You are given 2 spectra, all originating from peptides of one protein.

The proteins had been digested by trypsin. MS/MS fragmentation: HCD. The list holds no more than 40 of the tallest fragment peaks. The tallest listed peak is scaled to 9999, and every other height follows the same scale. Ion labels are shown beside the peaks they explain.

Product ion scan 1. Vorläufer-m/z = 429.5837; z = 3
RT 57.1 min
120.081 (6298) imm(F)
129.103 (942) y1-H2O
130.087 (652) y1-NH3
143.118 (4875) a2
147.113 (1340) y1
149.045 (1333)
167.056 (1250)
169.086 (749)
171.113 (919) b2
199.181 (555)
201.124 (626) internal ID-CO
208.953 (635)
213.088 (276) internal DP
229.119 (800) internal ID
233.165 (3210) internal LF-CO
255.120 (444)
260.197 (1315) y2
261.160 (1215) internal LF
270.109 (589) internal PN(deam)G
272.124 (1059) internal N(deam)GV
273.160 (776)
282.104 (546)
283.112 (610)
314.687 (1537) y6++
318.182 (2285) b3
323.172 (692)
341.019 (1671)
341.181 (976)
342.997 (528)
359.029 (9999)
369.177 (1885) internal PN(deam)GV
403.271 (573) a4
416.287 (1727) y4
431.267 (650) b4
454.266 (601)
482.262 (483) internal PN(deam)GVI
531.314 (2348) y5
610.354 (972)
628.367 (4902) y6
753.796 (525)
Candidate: GLFIIDPN(deam)GVIK, probability 99%

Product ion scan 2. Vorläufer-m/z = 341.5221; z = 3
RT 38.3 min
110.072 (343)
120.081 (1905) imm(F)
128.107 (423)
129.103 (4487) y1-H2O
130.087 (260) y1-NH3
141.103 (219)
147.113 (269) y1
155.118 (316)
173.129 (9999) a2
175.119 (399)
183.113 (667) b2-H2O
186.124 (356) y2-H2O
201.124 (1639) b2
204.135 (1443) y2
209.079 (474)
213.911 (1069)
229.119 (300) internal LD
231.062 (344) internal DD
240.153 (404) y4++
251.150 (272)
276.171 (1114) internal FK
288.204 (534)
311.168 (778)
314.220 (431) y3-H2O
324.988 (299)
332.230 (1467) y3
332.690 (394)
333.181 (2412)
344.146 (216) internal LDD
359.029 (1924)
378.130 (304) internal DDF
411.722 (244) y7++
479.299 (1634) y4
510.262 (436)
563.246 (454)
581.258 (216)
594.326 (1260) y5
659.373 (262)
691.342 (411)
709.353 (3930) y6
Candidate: LSLDDFKGK, probability 99%

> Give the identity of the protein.
Thioredoxin-dependent peroxide reductase, mitochondrial (PRDX3, P30048, Homo sapiens).

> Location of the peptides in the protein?
LSLDDFKGK (85-93), GLFIIDPNGVIK (185-196).

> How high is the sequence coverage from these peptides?
Coverage = 21/256 residues = 8%.